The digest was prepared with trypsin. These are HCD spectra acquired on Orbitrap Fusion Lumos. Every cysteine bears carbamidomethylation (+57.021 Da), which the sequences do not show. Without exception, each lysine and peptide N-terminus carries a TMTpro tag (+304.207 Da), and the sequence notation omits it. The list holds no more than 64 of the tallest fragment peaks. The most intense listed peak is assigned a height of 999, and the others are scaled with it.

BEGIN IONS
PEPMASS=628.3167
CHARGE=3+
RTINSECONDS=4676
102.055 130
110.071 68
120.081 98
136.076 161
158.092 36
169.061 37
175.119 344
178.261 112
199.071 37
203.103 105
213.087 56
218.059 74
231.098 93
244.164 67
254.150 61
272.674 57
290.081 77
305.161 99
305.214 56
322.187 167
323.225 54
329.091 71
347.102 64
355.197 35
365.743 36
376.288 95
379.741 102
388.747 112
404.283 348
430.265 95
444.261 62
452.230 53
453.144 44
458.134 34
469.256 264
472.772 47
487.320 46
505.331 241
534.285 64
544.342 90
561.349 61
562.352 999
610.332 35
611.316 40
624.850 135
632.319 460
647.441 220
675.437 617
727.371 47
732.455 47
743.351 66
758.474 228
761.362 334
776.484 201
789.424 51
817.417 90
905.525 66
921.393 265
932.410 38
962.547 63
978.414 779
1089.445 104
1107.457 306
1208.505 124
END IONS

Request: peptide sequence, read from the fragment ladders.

Charge 3+ and m/z 628.3167 put the neutral mass of the precursor at 1881.928 Da.

Starting from water plus a proton (19.018), the y series reads from the C-terminus:
y1 175.119: +156.101 = R
y2 322.187: +147.068 = F
y3 469.256: +147.069 = F
y4 632.319: +163.063 = Y
y5 761.362: +129.043 = E
y6 921.393: +160.031 = C(+57.02)
y7 978.414: +57.021 = G
y8 1107.457: +129.043 = E
y9 1208.505: +101.048 = T
What is left from the last y ion to MH+: 674.43 = a stretch that the mass alone does not identify

b series (read from the N-terminus; start 1.007, a proton):
b1 404.283: +403.276 = V with the terminal +304.21
b2 505.331: +101.048 = T
b3 562.352: +57.021 = G
b4 675.437: +113.085 = L/I
b5 776.484: +101.047 = T
b6 905.525: +129.041 = E
b7 962.547: +57.022 = G

The peptide matched here is VTGLTEGCEYFFR; its mass is calculated as 1881.926 Da. The masses do not tell L from I, so that choice is not read from the ladders.

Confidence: secure
Annotation: 175.119: y(1), 322.187: y(2), 469.256: y(3), 632.319: y(4), 761.362: y(5), 921.393: y(6), 978.414: y(7), 1107.457: y(8), 1208.505: y(9), 404.283: b(1), 505.331: b(2), 562.352: b(3), 675.437: b(4), 776.484: b(5), 905.525: b(6), 962.547: b(7), 158.092: y(1)-NH3, 305.161: y(2)-NH3, 452.230: y(3)-NH3, 743.351: y(5)-H2O, 1089.445: y(8)-H2O, 487.320: b(2)-H2O, 544.342: b(3)-H2O, 758.474: b(5)-H2O, 376.288: a(1), 647.441: a(4), 203.103: internal-TE-CO, 213.087: internal-TE-H2O, 218.059: internal-GC, 231.098: internal-TE, 290.081: internal-CE, 329.091: internal-EGC-H2O, 347.102: internal-EGC, 453.144: internal-CEY, 102.055: imm E, 120.081: imm F, 136.076: imm Y, 305.214: cleaved tag